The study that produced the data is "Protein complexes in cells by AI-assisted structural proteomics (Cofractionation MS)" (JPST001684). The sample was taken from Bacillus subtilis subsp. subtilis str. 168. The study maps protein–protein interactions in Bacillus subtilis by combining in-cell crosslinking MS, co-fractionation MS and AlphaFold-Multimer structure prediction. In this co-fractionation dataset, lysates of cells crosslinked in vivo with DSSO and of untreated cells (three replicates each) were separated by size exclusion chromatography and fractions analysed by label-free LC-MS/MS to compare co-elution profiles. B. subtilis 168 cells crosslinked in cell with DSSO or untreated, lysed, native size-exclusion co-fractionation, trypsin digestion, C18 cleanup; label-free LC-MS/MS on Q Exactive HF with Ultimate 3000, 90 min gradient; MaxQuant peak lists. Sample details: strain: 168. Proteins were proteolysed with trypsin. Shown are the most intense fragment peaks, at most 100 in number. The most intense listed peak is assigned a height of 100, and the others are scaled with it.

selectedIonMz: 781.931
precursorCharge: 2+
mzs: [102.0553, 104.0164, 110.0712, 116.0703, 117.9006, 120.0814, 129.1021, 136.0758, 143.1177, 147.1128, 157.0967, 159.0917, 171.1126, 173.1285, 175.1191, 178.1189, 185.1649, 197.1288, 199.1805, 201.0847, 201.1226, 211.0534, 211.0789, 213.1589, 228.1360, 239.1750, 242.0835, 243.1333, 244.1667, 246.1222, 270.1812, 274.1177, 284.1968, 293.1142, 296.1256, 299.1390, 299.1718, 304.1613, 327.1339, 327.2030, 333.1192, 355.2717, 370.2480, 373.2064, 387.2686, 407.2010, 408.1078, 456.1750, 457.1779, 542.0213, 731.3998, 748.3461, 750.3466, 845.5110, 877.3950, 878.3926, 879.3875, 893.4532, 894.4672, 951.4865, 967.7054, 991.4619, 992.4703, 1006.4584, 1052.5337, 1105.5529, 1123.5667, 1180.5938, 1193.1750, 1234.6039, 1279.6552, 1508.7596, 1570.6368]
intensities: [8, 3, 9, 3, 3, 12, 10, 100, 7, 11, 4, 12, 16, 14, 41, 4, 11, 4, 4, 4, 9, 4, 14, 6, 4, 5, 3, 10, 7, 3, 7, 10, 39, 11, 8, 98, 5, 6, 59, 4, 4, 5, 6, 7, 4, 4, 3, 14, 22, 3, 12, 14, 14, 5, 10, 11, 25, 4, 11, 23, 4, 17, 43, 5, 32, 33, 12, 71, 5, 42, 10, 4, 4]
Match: IGIVGATGYGGTELVR - confident
Chemical formula: C69H115N19O22; Theoretical neutral mass: 1561.8464 Da; Explained intensity: 41%; Source protein: N-acetyl-gamma-glutamyl-phosphate reductase (argC, P23715); Organism: Bacillus subtilis; Precursor neutral mass: 1561.847 Da
Peak identities:
102.0553 → immonium E
136.0758 → immonium Y
143.1177 → a2
171.1126 → b2
175.1191 → y1
270.1812 → internal GIV
284.1968 → b3
327.2030 → internal GIVG
370.2480 → y3-17
387.2686 → y3
731.3998 → y7
894.4672 → y8
951.4865 → y9
1052.5337 → y10
1105.5529 → y11-18
1123.5667 → y11
1180.5938 → y12
1279.6552 → y13